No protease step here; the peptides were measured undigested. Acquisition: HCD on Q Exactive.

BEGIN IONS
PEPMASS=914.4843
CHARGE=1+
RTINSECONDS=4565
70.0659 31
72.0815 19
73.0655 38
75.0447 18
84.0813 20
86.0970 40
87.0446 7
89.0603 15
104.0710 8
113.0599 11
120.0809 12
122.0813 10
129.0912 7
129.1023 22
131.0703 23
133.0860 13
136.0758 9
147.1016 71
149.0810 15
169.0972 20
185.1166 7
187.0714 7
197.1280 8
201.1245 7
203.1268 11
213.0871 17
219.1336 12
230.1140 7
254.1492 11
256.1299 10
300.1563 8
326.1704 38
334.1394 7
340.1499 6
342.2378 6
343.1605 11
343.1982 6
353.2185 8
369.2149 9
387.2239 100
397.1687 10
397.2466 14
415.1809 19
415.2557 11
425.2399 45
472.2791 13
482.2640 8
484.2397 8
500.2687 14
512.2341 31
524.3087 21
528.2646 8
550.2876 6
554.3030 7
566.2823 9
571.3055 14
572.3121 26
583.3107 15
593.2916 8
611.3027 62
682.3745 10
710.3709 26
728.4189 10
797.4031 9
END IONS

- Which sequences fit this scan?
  {"GEPDLVVSV": 0.98}

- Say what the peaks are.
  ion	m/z
y(7)	728.4189
b(2)	187.0714
b(5)	512.2341
b(6)	611.3027
b(7)	710.3709
b(8)	797.4031
b(6)-18	593.2916
a(3)	256.1299
a(5)	484.2397
a(6)	583.3107
a(7)	682.3745
int PDL	326.1704
int PDLV	425.2399
int PDLVV	524.3087
Imm-P	70.0659
Imm-V	72.0815
Imm-L/I	86.0970

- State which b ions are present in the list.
  b2, b5, b6, b7 and b8.